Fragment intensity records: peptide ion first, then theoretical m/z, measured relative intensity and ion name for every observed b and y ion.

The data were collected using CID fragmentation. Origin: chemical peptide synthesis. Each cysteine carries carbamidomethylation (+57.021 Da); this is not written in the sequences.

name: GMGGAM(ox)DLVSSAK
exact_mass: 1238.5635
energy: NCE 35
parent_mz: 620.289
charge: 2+
ms2:
  189.069: 30  # b2
  218.150: 20  # y2
  246.091: 30  # b3
  303.112: 10  # b4
  305.182: 100  # y3
  374.149: 70  # b5
  392.214: 490  # y4
  433.718: 30  # y8++
  469.237: 70  # y9++
  491.282: 160  # y5
  497.747: 50  # y10++
  521.185: 60  # b6
  526.258: 1000  # y11++
  591.778: 190  # y12++
  604.366: 180  # y6
  636.212: 30  # b7
  719.393: 190  # y7
  749.296: 50  # b8
  848.364: 190  # b9
  866.429: 260  # y8
  935.396: 50  # b10
  937.466: 100  # y9
  994.487: 110  # y10
  1022.428: 30  # b11
  1051.509: 350  # y11
  1093.465: 40  # b12

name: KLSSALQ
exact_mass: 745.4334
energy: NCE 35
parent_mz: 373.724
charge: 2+
ms2:
  147.076: 410  # y1
  242.186: 70  # b2
  260.160: 120  # y2
  300.689: 30  # b6++
  329.218: 60  # b3
  331.198: 20  # y3
  416.250: 230  # b4
  418.230: 50  # y4
  487.287: 190  # b5
  505.262: 80  # y5
  600.372: 1000  # b6
  618.346: 10  # y6

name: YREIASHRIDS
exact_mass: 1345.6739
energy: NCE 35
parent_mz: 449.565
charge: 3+
ms2:
  221.077: 83  # y2
  225.111: 83  # b3++
  281.653: 83  # b4++
  314.164: 500  # y5++
  317.171: 83  # b5++
  320.172: 167  # b2
  334.161: 42  # y3
  357.680: 500  # y6++
  360.687: 125  # b6++
  393.199: 375  # y7++
  429.217: 375  # b7++
  490.262: 542  # y4
  507.267: 458  # b8++
  514.262: 42  # y9++
  562.298: 583  # b4
  563.809: 375  # b9++
  592.313: 83  # y10++
  621.323: 1000  # b10++
  627.321: 542  # y5
  633.336: 542  # b5
  714.353: 542  # y6
  720.367: 292  # b6
  785.390: 125  # y7